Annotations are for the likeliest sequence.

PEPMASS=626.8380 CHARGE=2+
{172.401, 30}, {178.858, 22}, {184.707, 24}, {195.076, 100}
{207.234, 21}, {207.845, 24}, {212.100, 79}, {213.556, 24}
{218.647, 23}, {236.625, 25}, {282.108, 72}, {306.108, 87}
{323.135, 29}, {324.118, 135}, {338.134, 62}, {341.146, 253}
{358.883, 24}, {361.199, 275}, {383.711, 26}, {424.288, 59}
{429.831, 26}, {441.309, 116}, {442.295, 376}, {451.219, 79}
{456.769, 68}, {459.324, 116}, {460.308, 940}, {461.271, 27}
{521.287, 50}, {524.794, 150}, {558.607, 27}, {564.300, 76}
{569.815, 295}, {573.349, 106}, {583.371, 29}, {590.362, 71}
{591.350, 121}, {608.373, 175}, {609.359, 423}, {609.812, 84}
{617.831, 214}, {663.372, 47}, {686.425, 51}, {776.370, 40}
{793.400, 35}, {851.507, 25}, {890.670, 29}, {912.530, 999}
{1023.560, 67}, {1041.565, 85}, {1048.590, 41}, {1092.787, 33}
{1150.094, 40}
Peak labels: 361.199: y(2); 573.349: y(4); 686.425: y(5); 912.530: y(7); 456.769: y(7)++; 1041.565: y(8); 521.287: y(8)++; 569.815: y(9)++; 212.100: b(2); 341.146: b(3); 793.400: b(7); 1048.590: b(9); 524.794: b(9)++; 1023.560: y(8)-H2O; 195.076: b(2)-NH3; 323.135: b(3)-H2O; 324.118: b(3)-NH3; 776.370: b(7)-NH3; 617.831: p-H2O++
Best match: NPEPELLVRW (99%)
PTMs: none; Chemical formula: C58H89N15O16; Precursor error: +0.2 ppm; Explained intensity: 48%; Protein match: Neutral alpha-glucosidase AB (GANAB, Q14697); Species: Homo sapiens; Neutral mass: 1251.661 Da; Stretches of unproven order: P4-E5

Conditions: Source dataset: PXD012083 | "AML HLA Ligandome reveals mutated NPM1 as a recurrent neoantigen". The sample was obtained from Homo sapiens. Sample preparation did not include digestion with a protease. Fragmentation used: CID.